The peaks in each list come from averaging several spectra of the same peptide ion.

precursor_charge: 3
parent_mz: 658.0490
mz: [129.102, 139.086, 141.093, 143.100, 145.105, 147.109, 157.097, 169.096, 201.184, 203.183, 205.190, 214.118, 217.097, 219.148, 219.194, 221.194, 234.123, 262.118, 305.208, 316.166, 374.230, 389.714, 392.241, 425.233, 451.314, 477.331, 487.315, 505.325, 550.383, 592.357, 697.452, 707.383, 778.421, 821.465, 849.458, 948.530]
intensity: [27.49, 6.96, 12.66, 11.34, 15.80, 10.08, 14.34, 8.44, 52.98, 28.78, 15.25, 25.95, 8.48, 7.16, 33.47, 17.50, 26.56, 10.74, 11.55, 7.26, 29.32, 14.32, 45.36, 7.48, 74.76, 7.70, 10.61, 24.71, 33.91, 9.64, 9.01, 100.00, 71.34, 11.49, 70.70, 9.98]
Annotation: [(451.314, "y1 +K[+304.2054]"), (550.383, "y2 +V"), (697.452, "y3 +F"), (392.241, "b1 +[+304.2054]-S"), (505.325, "b2 +I"), (592.357, "b3 +S"), (707.383, "b4 +D"), (778.421, "b5 +A"), (849.458, "b6 +A"), (948.530, "b7 +V"), (487.315, "b2-H2O"), (477.331, "a2"), (821.465, "a6"), (129.102, "VG-CO internal"), (157.097, "VG internal"), (214.118, "VN internal"), (234.123, "NF-CO internal"), (262.118, "NF internal"), (305.208, "cleaved tag")]
Possible peptides:
1. [+304.2054]-SISDAAVGGVNFVK[+304.2054] (99%)
Modified residues: an iTRAQ 8-plex tag on the N-terminus and an iTRAQ 8-plex tag on K14
Molecular formula: C74[13C]14H146N22[15N]2O26
Theoretical neutral mass: 1971.1250 Da
Bond coverage: 10 of 13
Protein match: Stress-induced protein KIN2 (KIN2, P31169)
Position in protein: 46-59
Order not shown by the fragments: G8-N11

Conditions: Organism of origin: Arabidopsis thaliana. Fragmentation | HCD.